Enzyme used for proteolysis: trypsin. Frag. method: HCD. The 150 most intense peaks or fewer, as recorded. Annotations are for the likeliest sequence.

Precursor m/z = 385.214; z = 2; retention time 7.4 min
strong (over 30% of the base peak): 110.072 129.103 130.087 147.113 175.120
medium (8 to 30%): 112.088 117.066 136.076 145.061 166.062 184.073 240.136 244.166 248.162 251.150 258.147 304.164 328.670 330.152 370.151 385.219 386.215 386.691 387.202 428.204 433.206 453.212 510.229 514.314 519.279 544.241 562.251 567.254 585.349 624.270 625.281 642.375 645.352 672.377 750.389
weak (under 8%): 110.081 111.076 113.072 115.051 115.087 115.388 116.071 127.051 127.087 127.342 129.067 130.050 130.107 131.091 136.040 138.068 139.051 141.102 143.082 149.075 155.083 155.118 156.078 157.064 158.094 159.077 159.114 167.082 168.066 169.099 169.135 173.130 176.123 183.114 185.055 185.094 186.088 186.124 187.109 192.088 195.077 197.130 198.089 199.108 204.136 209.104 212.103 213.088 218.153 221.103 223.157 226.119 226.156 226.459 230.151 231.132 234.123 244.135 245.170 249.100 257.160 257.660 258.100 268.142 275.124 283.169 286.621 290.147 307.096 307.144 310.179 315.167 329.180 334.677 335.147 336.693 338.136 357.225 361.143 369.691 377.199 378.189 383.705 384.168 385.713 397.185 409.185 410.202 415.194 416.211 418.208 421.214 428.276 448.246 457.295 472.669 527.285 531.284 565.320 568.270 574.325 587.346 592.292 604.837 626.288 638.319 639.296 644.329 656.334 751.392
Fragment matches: [(147.11, "y1 +K"), (248.16, "y2 +T"), (377.20, "y3 +E"), (448.25, "y4 +A"), (519.28, "y5 +A"), (656.33, "y6 +H"), (328.67, "y6^2"), (251.15, "b2 +LH"), (129.10, "y1-H2O"), (130.09, "y1-NH3"), (230.15, "y2-H2O"), (231.13, "y2-NH3"), (638.32, "y6-H2O"), (223.16, "a2"), (110.07, "imm. H"), (111.08, "imm. H 13C"), (130.11, "y1-H2O 13C"), (131.09, "y1-NH3 13C")]
Sequence: LHAAETK
Assignment confidence: very high
Could also be: none
Mods: none
Elemental formula: C33H56N10O11
Monoisotopic mass: 768.4130 Da
Matched intensity: 27%
Cleavages seen: 6 of 6
Neutral mass: 768.413 Da
Stretches of unproven order: none